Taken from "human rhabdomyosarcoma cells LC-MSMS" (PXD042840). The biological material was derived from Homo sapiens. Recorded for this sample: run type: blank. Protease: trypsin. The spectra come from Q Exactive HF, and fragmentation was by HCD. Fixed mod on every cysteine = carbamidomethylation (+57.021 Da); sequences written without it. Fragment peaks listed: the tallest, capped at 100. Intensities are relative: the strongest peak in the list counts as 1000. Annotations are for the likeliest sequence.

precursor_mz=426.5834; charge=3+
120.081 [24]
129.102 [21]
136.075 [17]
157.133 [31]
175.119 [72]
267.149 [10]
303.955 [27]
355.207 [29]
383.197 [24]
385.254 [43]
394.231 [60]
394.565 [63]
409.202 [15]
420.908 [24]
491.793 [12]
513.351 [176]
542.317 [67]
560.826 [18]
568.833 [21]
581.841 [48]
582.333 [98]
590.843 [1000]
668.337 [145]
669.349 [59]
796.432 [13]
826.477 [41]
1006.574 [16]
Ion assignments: y_1 = 175.119, internal PTR = 355.207, b_7++ = 383.197, y_3 = 385.254, y_10+++ = 394.231, y_10+++ 13C = 394.565, precursor-NH3+++ = 420.908, y_8++ = 491.793, y_4 = 513.351, y_9++ = 542.317, y_10-H2O++ = 581.841, y_10-NH3++ = 582.333, y_10++ = 590.843, internal PTRPTD = 668.337, y_7 = 826.477
Proposed sequence: PPTRPTDKPLR
Certainty: 99%
Molecular formula: C56H96N18O16
Monoisotopic mass: 1276.7252 Da
Precursor error: +2.5 ppm
Matched intensity: 88%
Bonds covered: 7 of 10
Precursor neutral mass: 1276.728 Da
Termini: one end was not made by the enzyme